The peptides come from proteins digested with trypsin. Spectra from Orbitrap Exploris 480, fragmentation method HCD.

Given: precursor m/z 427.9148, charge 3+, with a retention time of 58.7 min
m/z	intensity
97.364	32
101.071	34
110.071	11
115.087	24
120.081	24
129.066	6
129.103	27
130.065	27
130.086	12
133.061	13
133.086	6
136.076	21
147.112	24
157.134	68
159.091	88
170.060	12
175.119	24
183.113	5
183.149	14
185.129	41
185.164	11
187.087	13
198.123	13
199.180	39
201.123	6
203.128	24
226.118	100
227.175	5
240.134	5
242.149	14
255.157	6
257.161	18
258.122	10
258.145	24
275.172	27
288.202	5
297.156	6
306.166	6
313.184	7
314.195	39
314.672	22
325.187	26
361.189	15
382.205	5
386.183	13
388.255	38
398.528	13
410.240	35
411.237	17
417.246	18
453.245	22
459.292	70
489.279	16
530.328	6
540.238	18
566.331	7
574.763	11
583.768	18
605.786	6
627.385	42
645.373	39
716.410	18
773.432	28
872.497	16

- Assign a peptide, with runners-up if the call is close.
  LAPQVGAWALQK
Certainty: very high, 99%

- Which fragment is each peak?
  159.091 immonium W, 459.292 y4, 157.134 a2, 185.129 b2, 645.373 y5, 388.255 y3, 410.240 b4, 101.071 immonium Q, 773.432 y7, 275.172 y2, 129.103 y1-H2O, 325.187 internal PQV, 147.112 y1, 258.145 y2-NH3, 453.245 internal PQVGA, 257.161 y2-H2O, 716.410 y6, 872.497 y8, 386.183 internal GAWA, 130.086 y1-NH3, 566.331 b6, 297.156 internal APQ

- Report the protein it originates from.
  Alanine dehydrogenase (Pden_1729, A1B2T2), residues 140 to 151.